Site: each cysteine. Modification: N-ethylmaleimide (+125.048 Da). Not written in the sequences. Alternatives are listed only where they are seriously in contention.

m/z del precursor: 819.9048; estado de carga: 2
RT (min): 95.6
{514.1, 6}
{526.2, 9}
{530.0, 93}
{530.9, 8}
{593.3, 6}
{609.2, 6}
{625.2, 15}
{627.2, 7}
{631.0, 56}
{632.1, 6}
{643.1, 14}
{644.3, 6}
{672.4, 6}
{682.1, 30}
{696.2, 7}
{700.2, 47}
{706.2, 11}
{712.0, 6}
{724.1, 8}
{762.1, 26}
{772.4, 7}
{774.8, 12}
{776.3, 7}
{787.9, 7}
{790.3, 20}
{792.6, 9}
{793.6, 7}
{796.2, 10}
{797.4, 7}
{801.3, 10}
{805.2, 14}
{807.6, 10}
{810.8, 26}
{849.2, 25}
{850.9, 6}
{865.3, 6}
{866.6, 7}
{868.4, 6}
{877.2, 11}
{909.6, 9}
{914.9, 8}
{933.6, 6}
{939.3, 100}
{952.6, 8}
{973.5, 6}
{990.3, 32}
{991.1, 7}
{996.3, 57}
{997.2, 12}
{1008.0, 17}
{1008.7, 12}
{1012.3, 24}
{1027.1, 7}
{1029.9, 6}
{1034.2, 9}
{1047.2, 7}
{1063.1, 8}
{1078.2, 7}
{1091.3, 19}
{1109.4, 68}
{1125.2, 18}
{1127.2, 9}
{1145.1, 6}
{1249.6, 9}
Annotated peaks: 530.0 is y(4) | 1109.4 is b(10) | 631.0 is y(5) | 990.3 is b(9)-H2O | 810.8 is p-H2O^2+ | 762.1 is y(6) | 849.2 is y(7) | 1012.3 is y(8) | 790.3 is b(7) | 1091.3 is b(10)-H2O | 1125.2 is y(9) | 877.2 is b(8) | 530.9 is y(4) isotope | 991.1 is b(9)-H2O isotope | 627.2 is b(6) | 776.3 is y(13)^2+ | 514.1 is b(5) | 609.2 is b(6)-H2O | 632.1 is y(5) isotope
Match: SIEAIIYSMTPQ[+0.9840]ER - 95%
Mods: deamidation on Q12
Elemental formula: C71H115N17O25S
Monoisotopic mass: 1637.7971 Da
Precursor mass error: -1.2 ppm
Matched intensity: 44%
Precursor neutral mass: 1637.795 Da

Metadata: Enzyme: trypsin. Instrument used: Orbitrap Fusion Lumos. Fragmentation used: CID. Fragment tolerance: 0.5 m/z.